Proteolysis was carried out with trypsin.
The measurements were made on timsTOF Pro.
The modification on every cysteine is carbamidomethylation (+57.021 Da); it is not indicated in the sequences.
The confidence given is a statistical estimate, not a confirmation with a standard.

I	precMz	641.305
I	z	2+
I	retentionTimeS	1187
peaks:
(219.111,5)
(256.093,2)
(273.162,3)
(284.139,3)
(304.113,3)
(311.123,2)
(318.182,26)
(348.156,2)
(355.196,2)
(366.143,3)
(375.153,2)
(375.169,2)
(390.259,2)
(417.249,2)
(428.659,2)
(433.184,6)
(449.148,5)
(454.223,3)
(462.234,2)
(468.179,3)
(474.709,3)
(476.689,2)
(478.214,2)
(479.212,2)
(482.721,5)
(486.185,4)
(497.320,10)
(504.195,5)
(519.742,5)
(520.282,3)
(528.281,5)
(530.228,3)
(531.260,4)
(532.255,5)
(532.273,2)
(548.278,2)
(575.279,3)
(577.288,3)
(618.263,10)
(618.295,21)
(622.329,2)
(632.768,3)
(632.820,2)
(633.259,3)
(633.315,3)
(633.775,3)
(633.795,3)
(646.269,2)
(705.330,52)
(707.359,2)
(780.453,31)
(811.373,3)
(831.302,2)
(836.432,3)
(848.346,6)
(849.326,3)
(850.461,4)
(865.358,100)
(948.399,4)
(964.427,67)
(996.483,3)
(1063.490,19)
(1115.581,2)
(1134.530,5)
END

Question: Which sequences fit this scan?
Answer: FAVVCSSNQNR
Confidence: 99%
Runners-up: n/a

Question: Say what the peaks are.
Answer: 531.260 = y4; 618.295 = y5; 705.330 = y6; 865.358 = y7; 433.184 = y7 2+; 964.427 = y8; 482.721 = y8 2+; 1063.490 = y9; 532.255 = y9 2+; 1134.530 = y10; 219.111 = b2; 318.182 = b3; 417.249 = b4; 577.288 = b5; 848.346 = b8-NH3; 449.148 = internal-CSSN